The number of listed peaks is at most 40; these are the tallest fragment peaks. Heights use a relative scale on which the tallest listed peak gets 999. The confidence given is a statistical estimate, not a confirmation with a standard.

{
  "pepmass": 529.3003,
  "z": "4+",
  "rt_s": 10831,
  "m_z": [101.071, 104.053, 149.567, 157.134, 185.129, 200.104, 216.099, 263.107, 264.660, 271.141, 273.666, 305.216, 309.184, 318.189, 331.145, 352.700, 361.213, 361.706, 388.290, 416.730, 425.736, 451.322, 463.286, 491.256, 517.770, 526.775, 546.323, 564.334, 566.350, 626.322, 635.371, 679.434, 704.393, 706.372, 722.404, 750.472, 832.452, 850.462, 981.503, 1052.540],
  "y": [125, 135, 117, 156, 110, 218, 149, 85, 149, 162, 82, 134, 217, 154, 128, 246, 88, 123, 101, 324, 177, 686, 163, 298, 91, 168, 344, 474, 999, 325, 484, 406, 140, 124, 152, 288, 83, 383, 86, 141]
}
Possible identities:
* [+304.2071]-GTTASQMAQALALDK[+304.2071] (prob. 0.99)
Elemental formula: C78[13C]14H158N20[15N]4O29S; Calculated monoisotopic mass: 2113.1698 Da; Error: +1.1 ppm; Intensity explained: 68%; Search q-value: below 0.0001; Measured neutral mass: 2113.172 Da
Identified fragments: y2 (566.350), y1 (451.322), b4 (635.371), b3 (564.334), y3 (679.434), b6 (850.462), b3-H2O (546.323), y4 (750.472), AQ internal (200.104), b2 (463.286), AQA internal (271.141), AL-CO internal (157.134), b5 (722.404), SQ internal (216.099), b8 (1052.540), b5-H2O (704.393), Imm-M (104.053), tag ion (305.216), QMA internal (331.145), Imm-Q (101.071), AL internal (185.129), b7 (981.503), b6-H2O (832.452)

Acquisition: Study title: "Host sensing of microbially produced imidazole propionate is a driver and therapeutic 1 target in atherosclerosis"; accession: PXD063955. In terms of species, the sample is from Mus musculus. Proteolysis was carried out with trypsin. Fragment spectra were generated by HCD and measured on Orbitrap Fusion.